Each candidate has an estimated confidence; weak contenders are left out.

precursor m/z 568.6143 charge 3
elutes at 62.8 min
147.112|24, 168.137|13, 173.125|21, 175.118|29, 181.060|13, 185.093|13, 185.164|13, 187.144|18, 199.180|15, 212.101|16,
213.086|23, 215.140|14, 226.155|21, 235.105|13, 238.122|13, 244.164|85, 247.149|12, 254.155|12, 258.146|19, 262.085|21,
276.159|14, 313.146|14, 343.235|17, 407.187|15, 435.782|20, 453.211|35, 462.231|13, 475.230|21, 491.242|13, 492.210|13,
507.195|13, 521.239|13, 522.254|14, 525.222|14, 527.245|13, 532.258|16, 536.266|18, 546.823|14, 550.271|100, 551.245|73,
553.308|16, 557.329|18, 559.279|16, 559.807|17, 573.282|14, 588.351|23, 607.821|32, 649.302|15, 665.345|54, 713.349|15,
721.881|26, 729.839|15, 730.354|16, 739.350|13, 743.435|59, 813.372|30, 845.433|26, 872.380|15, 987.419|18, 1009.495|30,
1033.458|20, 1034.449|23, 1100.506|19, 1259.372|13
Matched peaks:
ion	m/z
y1	147.112
y2	244.164
y3	343.235
y5	557.329
y11(2+)	607.821
y12(2+)	665.345
y13(2+)	721.881
b2	262.085
y2-18	226.155
b5-64	527.245
Putative IDs: {"NM[Oxidation]LDTRVEGDVDVPK": "secure"}
Modifications: oxidation on M2 | Bonds covered: 7 of 14 | Observed mass: 1702.821 Da | Residues whose order the peaks leave open: N1-M2, T5-D10, V11-D12

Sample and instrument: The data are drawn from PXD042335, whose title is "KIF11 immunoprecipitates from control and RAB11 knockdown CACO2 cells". Organism(s): Homo sapiens. Sample details: strain: Caco2; material: cell lysate immunoprecipitate. The proteins had been digested by trypsin. The peptide ions were fragmented by HCD; the mass spectrometer was Q Exactive HF.